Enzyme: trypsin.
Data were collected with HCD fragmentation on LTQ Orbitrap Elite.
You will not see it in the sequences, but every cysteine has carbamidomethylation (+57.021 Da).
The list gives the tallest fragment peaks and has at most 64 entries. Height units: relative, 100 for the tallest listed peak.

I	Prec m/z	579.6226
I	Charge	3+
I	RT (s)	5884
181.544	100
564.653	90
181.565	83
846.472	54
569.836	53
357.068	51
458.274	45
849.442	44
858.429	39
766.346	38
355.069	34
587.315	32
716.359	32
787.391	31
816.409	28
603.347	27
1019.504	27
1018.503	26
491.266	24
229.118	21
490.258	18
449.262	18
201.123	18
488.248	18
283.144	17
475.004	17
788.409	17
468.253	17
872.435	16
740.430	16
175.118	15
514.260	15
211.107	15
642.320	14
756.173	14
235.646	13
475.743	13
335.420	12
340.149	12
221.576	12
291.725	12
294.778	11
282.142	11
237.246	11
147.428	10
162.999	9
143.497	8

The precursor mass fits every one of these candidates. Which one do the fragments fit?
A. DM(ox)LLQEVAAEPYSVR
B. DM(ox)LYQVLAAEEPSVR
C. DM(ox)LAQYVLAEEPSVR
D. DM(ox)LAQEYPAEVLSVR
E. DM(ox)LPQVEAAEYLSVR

B, that is, DM(ox)LYQVLAAEEPSVR. Count the b and y ions that match: 1 for A, 7 for B, 5 for C, 1 for D and 1 for E.

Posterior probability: 0.98
Identified fragments:
175.118: y1+
458.274: y4+
587.315: y5+
716.359: y6+
766.346: b6+
787.391: y7+
858.429: y8+